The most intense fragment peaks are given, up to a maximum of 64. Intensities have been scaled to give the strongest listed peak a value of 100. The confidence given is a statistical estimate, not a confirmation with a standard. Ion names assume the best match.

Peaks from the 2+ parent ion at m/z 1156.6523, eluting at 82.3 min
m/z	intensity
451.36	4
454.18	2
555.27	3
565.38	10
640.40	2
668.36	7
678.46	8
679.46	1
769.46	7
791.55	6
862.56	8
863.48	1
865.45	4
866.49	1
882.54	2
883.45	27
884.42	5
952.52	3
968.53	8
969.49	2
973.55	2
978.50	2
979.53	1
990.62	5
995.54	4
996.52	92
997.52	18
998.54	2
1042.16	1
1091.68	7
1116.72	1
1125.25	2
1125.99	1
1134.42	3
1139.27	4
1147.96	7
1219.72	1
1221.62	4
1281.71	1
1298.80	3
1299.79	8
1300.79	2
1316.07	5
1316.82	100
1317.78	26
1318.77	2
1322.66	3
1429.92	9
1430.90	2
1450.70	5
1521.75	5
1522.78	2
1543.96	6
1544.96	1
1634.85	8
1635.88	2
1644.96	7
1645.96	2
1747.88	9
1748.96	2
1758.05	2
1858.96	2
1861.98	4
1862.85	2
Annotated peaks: y1 451.36 | b1 454.18 | b2 555.27 | y2 565.38 | a3 640.40 | b3 668.36 | y3 678.46 | y3 13C 679.46 | b4 769.46 | y4 791.55 | y5 862.56 | y5 13C 863.48 | b5-18 865.45 | b5 883.45 | b5 13C 884.42 | a6 968.53 | b6-18 978.50 | y6 990.62 | b6 996.52 | b6 13C 997.52 | y7 1091.68 | b8 1221.62 | y9-18 1298.80 | y9-17 1299.79 | y9-17 13C 1300.79 | y9 1316.82 | y9 13C 1317.78 | b9 1322.66 | y10 1429.92 | y10 13C 1430.90 | b10 1450.70 | b11 1521.75 | b11 13C 1522.78 | y11 1543.96 | y11 13C 1544.96 | b12 1634.85 | b12 13C 1635.88 | y12 1644.96 | y12 13C 1645.96 | b13 1747.88 | b13 13C 1748.96 | y14 1858.96 | b14 1861.98 | b14 13C 1862.85
Potential peptides:
1) (+304.21)-C(+45.99)TLTNIPQTQALLNK(+304.21): firm, 99%
Chemical formula: C88[13C]14H176N22[15N]4O29S2
Precursor error: +0.5 ppm
Intensity explained: 90%
Bonds covered: 13 of 14
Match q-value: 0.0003
Taxon: Homo sapiens
Observed mass: 2311.290 Da
Residues the ladder does not order: P7-Q8

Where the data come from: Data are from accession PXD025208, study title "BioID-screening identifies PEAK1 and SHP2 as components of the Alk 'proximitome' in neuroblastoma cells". Sample origin: Homo sapiens. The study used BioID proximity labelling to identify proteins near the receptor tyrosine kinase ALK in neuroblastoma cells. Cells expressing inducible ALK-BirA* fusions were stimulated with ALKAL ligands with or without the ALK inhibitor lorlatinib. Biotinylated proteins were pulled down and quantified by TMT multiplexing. Sample details: strain: neuroblastoma cell line expressing inducible ALK-BirA*; material: cells; extract: streptavidin pull-down of biotinylated proteins. For digestion, trypsin was used. Instrument: Orbitrap Fusion Lumos, CID. Fragment tolerance: 0.5 m/z.